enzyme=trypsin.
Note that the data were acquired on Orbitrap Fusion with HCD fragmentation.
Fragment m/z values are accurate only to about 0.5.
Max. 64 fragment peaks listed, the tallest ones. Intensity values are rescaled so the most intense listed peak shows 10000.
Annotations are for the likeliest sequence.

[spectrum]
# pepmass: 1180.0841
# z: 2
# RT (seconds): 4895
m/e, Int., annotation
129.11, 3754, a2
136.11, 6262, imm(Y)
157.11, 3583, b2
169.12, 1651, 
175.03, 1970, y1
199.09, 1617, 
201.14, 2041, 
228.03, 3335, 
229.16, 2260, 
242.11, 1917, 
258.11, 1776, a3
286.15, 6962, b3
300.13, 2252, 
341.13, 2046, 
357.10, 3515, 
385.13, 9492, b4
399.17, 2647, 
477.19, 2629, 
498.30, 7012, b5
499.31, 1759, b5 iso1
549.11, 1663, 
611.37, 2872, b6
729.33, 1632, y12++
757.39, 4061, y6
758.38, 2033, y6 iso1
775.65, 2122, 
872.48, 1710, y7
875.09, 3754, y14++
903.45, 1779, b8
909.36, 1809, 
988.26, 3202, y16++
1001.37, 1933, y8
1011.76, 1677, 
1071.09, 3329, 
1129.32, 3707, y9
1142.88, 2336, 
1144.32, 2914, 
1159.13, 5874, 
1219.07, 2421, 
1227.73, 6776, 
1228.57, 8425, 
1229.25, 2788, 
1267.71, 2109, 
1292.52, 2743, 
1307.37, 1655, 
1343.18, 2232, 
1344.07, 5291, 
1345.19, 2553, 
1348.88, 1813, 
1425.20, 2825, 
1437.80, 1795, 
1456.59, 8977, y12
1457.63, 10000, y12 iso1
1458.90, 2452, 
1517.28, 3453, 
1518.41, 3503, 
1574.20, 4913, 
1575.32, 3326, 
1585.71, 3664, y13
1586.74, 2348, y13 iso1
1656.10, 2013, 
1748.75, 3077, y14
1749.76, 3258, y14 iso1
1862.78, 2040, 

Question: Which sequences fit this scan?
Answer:
* GVEVIIYEPVMKEDSFFNSR, confident, 99%

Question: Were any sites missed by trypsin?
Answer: Uncut after K12; total 1.

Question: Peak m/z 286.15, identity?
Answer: m/z 286.15 is assigned as b3, that is, the first 3 residues (GVE), charge 1+.